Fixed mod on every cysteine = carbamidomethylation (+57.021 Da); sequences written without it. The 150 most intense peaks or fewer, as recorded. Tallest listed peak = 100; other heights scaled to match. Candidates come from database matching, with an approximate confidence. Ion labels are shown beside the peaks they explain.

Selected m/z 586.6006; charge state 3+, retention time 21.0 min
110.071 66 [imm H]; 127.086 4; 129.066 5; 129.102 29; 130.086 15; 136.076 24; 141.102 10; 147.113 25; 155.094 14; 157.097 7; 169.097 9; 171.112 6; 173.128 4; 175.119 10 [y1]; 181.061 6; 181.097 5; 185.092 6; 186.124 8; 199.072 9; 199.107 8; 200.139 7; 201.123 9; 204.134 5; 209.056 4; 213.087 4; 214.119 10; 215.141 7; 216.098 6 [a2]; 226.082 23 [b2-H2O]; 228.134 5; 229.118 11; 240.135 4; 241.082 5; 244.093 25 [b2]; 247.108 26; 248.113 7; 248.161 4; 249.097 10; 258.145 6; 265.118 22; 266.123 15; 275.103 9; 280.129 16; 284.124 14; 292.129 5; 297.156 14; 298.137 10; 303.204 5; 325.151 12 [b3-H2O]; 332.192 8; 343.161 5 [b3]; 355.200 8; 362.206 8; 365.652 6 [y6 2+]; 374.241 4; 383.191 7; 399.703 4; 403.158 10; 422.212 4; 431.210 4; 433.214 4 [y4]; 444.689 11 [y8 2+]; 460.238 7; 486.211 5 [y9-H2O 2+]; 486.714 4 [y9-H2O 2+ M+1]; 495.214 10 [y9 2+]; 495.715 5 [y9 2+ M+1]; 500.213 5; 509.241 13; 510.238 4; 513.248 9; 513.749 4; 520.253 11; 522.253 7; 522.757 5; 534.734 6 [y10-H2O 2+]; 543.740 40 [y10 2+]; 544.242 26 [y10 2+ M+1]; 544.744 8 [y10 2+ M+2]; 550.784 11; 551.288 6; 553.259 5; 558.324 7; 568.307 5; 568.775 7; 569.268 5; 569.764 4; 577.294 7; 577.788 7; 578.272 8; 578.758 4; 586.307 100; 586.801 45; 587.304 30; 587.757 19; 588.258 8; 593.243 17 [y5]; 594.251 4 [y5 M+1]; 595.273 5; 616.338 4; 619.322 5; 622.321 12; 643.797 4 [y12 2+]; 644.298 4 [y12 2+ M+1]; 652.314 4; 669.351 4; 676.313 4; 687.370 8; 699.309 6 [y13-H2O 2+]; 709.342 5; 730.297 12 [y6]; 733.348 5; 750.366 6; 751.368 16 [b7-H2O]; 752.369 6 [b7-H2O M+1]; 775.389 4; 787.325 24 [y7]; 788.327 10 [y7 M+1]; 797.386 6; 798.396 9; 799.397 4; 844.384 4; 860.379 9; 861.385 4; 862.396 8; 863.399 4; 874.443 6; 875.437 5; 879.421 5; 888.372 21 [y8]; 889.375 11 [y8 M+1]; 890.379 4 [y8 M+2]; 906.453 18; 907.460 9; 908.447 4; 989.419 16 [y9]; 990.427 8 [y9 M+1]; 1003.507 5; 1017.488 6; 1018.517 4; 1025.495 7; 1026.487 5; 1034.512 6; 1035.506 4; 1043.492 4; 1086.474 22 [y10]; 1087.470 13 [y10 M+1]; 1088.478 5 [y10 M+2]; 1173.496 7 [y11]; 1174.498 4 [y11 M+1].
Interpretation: ENVELSPTTGHCNSGR, very high, 99%
Modifications: only the fixed ones
Molecular formula: C69H112N24O28S
Monoisotopic mass: 1756.7799 Da
Intensity explained: 32%
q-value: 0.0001
Precursor neutral mass: 1756.780 Da
Probable co-eluting peptide: EYQELM[Oxidation]NTK (2+, m/z 586.27): y1 at 147.113 | y2 at 248.161 | y3 at 362.206 | y4 at 509.241 | y5 at 622.321 | y7 at 879.421

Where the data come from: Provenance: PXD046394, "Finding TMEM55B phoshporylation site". The sample originates from Homo sapiens. Protein digestion was performed with trypsin. For these measurements the instrument was Orbitrap Fusion Lumos and fragmentation was done by HCD.